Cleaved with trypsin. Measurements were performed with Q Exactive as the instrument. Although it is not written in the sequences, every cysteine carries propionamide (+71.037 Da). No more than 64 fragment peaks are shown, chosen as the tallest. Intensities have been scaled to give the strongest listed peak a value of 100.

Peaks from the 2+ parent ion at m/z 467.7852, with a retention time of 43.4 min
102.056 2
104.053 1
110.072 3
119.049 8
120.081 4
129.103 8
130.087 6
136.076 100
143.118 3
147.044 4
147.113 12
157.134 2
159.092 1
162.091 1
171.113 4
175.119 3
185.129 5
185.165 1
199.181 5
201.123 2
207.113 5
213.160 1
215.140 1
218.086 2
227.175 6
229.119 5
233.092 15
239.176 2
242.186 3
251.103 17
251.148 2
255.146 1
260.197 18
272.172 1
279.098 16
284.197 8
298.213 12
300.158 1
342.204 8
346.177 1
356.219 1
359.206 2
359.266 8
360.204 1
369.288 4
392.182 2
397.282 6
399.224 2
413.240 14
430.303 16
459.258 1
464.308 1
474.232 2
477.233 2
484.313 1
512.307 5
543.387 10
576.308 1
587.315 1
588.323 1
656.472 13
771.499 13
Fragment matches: 129.103 is y1-H2O, 130.087 is y1-NH3, 136.076 is immonium Y, 143.118 is int(AV-CO), 147.113 is y1, 157.134 is int(IA-CO), 171.113 is int(AV), 185.129 is int(IA), 185.165 is int(VL-CO), 199.181 is int(LI-CO), 201.123 is int(DL-CO), 213.160 is int(VL), 227.175 is int(LI), 229.119 is int(DL), 242.186 is y2-H2O, 251.103 is a2, 260.197 is y2, 279.098 is b2, 284.197 is int(IAV), 298.213 is int(LIA), 342.204 is int(DLI), 359.266 is y3, 392.182 is b3, 397.282 is int(LIAV), 413.240 is int(DLIA), 430.303 is y4, 543.387 is y5, 576.308 is b5, 656.472 is y6, 771.499 is y7
Possible peptides:
  YDLIAVLK 99%
Mods: none | Theoretical neutral mass: 933.5535 Da | Precursor mass error: +2.5 ppm | Intensity explained: 80% | Cleavages seen: 7 of 7 | Observed mass: 933.556 Da | Order not shown by the fragments: none